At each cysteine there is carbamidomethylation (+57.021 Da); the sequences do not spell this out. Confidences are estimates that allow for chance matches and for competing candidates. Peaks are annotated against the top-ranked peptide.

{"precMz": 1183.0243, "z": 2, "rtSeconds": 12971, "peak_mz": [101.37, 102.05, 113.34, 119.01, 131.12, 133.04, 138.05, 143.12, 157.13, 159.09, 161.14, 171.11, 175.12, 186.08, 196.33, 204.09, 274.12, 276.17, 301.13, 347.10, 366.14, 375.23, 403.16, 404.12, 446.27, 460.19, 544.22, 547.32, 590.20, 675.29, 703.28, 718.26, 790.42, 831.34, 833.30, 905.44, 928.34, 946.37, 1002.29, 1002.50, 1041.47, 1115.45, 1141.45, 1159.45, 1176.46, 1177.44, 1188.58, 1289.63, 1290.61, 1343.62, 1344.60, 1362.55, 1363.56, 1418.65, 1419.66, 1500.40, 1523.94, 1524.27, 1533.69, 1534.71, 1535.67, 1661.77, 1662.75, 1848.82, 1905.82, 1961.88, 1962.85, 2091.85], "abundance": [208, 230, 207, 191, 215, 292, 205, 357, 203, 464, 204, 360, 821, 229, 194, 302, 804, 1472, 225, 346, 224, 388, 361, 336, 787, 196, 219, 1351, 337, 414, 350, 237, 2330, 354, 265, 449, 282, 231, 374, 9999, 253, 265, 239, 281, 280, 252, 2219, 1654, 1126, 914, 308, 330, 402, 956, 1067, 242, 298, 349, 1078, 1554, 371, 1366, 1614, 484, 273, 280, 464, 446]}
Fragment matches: 175.12 -> y1; 276.17 -> y2; 375.23 -> y3; 446.27 -> y4; 547.32 -> y5; 790.42 -> y7; 905.44 -> y8; 1002.50 -> y9; 1188.58 -> y10; 1289.63 -> y11; 1418.65 -> y12; 1533.69 -> y13; 1661.77 -> y14; 1961.88 -> y17; 274.12 -> b2; 403.16 -> b3; 460.19 -> b4; 703.28 -> b6; 831.34 -> b7; 946.37 -> b8; 1176.46 -> b10; 1362.55 -> b11; 928.34 -> b8-H2O; 675.29 -> a6; 143.12 -> AV-CO internal; 171.11 -> AV internal; 301.13 -> GGW internal; 347.10 -> CEG internal; 404.12 -> CEGG internal; 102.05 -> immonium E; 133.04 -> immonium C(cam); 159.09 -> immonium W; 1363.56 -> b11 13C; 1419.66 -> y12 13C
Assignment: ICEGGWQDETWPDGWTAVTR via the M+1 peak
Match probability: 0.90
Close rivals: nothing close
Mods: only the fixed ones | Calculated monoisotopic mass: 2363.0277 Da | Explained intensity: 71% | Cleavages seen: 16 of 19 | Protein match: Methionine aminopeptidase 1 (METAP1, P53582) | Position in protein: 330-349 | Species: Homo sapiens | Measured neutral mass: 2364.034 Da (M+1 peak) | Order not fixed by the main ion series: I1-C2, G5-W6, G14-W15

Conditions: The biological source of the sample is Homo sapiens. Conditions of this sample: fraction: 06. How were the ions fragmented? By HCD.